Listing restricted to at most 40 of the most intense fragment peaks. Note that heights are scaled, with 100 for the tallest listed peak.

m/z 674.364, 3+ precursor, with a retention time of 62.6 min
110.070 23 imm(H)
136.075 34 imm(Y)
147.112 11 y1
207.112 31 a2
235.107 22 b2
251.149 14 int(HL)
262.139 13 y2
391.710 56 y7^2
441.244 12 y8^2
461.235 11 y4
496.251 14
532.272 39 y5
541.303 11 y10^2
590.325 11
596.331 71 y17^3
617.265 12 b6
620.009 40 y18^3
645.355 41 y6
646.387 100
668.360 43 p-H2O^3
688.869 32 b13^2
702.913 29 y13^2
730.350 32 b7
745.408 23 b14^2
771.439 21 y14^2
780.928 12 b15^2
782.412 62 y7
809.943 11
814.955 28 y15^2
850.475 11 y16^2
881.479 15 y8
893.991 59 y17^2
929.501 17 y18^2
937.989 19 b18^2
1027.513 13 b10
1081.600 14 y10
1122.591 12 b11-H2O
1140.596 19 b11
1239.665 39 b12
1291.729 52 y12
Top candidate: YASASHLPISLVHLAAQDK 0.99
Calculated monoisotopic mass: 2020.0742 Da | Share of listed intensity explained: 88% | Bond coverage: 16 of 18 | Observed mass: 2020.070 Da | Order not fixed by the main ion series: P8-I9, A16-Q17

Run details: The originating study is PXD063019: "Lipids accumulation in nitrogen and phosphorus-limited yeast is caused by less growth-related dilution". The study covers Yarrowia lipolytica and Rhodotorula toruloides. Sample details: strain: IFO0880; material: cells; method: label-free data-dependent acquisition, Orbitrap Fusion Lumos. The peptides result from digestion with trypsin. The method of fragmentation was HCD.